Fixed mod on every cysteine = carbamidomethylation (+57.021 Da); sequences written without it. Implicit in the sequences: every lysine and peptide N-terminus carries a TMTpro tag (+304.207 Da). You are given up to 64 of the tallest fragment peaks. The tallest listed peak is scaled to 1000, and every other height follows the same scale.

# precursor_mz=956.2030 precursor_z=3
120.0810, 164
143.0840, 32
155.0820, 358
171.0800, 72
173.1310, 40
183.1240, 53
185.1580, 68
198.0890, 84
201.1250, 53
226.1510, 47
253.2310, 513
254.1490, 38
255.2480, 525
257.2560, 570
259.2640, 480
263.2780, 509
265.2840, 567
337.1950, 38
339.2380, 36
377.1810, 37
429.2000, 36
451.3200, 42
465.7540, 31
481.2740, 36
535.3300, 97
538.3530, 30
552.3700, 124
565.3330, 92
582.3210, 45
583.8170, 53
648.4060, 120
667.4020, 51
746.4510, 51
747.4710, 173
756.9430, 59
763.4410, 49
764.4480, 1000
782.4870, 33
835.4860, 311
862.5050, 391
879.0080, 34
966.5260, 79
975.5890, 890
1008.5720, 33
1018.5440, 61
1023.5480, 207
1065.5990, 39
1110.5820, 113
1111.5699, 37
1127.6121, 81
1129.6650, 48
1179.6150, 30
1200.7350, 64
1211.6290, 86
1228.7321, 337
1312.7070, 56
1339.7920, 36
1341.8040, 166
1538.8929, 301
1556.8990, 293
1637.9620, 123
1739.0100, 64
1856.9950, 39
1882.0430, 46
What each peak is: 155.0820 [int(PG)]; 201.1250 [int(TV)]; 254.1490 [int(PGV)]; 451.3200 [y1]; 481.2740 [int(PGVIN)]; 535.3300 [b2]; 552.3700 [y2]; 648.4060 [b3]; 667.4020 [y3]; 747.4710 [b4]; 764.4480 [y4]; 835.4860 [y5]; 862.5050 [b5]; 966.5260 [y6]; 975.5890 [b6]; 1023.5480 [y7]; 1110.5820 [y8]; 1129.6650 [b8]; 1200.7350 [a9]; 1211.6290 [y9]; 1228.7321 [b9]; 1341.8040 [b10]; 1538.8929 [b12-H2O]; 1556.8990 [b12]; 1637.9620 [b13-H2O]; 1739.0100 [b14-H2O]
Possible peptides:
1) MVLVDLPGVINTVTSGMAPDTK (99%)
Theoretical neutral mass: 2865.5841 Da; Share of listed intensity explained: 54%; Taxon: Cricetulus griseus; Measured neutral mass: 2865.587 Da
Likely co-fragmented peptide: AVANETGAFFFLINGPEIMSK, 3+, precursor 955.52. Ions: 538.3530 [y2]; 1008.5720 [y6]; 1018.5440 [b8]; 1065.5990 [y7]; 1856.9950 [b15]

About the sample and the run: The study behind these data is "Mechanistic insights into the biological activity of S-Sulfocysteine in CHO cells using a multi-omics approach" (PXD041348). The specimen is from Cricetulus griseus. Conditions of this sample: run type: fraction series; strain: CHO-K1 GS; material: cells; extract: tryptic peptides, high pH reversed-phase fraction; fraction: fraction 4. Proteins were cut into peptides with trypsin. Instrument of acquisition: timsTOF Pro.